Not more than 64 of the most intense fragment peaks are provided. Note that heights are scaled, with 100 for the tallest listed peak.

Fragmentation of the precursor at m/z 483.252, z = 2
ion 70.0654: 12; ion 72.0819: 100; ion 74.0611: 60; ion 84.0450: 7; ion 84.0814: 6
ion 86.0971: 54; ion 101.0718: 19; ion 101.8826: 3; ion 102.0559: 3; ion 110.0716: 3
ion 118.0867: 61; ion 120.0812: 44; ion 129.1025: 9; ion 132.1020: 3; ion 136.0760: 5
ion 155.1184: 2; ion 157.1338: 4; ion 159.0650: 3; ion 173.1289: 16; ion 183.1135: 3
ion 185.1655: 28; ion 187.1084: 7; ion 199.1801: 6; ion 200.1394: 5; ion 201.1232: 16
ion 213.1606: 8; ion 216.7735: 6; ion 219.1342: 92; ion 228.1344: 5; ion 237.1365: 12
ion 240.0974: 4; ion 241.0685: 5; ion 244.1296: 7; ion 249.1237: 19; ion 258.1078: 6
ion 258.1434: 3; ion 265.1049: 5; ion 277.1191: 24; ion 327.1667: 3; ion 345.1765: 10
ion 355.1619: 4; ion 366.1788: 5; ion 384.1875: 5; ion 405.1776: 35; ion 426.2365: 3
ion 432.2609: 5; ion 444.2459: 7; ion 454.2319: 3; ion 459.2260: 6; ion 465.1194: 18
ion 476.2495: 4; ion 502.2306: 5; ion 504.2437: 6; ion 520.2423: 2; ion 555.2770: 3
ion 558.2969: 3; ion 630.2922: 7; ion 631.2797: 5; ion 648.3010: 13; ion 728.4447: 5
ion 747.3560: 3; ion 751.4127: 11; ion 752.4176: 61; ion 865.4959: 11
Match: FEQVSGVTV (firm, 99%)
Elemental formula: C43H68N10O15
Calculated mass: 964.4866 Da
Matched intensity: 62%
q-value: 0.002
Source protein: Hyccin (HYCC1, Q9BYI3)
Fragment assignments: 118.0867: y1, 219.1342: y2, 277.1191: b2, 405.1776: b3, 504.2437: b4, 648.3010: b6, 201.1232: y2-H2O, 444.2459: y5-H2O, 630.2922: b6-H2O, 631.2797: b6-NH3, 249.1237: a2, 476.2495: a4, 187.1084: internal-VS, 200.1394: internal-QV-CO, 228.1344: internal-QV, 240.0974: internal-EQ-H2O, 244.1296: internal-VSG, 258.1078: internal-EQ, 258.1434: internal-GVT, 345.1765: internal-SGVT, 72.0819: immonium V, 74.0611: immonium T, 84.0450: immonium E-H2O, 101.0718: immonium Q, 102.0559: immonium E, 120.0812: immonium F

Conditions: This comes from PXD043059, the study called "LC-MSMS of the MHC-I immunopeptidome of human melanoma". The sample was sourced from Homo sapiens. Experimental condition: extract: MHC class I immunoprecipitated peptides. Prep note: protease digestion skipped. Instrument: orbitrap.